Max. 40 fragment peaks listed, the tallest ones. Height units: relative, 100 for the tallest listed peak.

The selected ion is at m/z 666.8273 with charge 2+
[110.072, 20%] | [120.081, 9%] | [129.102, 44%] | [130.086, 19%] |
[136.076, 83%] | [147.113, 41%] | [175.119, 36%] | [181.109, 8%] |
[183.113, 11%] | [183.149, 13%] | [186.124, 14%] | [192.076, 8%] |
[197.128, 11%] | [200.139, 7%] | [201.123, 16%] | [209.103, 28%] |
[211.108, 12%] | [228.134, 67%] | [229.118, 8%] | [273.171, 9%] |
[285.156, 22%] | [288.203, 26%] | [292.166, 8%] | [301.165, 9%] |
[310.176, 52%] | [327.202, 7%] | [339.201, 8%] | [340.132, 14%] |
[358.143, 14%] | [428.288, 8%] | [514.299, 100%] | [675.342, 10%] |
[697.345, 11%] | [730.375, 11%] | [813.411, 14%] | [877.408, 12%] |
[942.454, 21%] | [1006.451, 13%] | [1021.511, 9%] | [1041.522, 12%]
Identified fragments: 175.119 y(1) | 288.203 y(2) | 514.299 y(4) | 730.375 y(6) | 877.408 y(7) | 1006.451 y(8) | 228.134 b(2) | 327.202 b(3) | 813.411 y(7)-CH4SO | 942.454 y(8)-CH4SO | 1041.522 y(9)-CH4SO | 211.108 b(2)-NH3 | 310.176 b(3)-NH3 | 200.139 a(2) | 201.123 internal VE-CO | 229.118 internal VE
Putative peptide: INVEM[+15.9949]TDPEIR 0.99
Modifications: oxidation on M5
Elemental formula: C55H93N15O21S
Calculated monoisotopic mass: 1331.6391 Da
Mass error: +0.7 ppm
Explained intensity: 49%
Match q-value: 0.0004
Observed mass: 1331.640 Da

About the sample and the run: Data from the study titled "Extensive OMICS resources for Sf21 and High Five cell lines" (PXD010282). Species listed for the study: Spodoptera frugiperda and Trichoplusia ni. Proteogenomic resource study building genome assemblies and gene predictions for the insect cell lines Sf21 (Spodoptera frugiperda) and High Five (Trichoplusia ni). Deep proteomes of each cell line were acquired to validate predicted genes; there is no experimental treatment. Recorded for this sample: strain: Sf21; material: cells; extract: tryptic peptides, high pH reversed-phase prefractionated; method: MaxQuant Andromeda peak list, HCD FTMS. Digested with trypsin. The software merged each recognised isotope cluster into one peak at charge 1.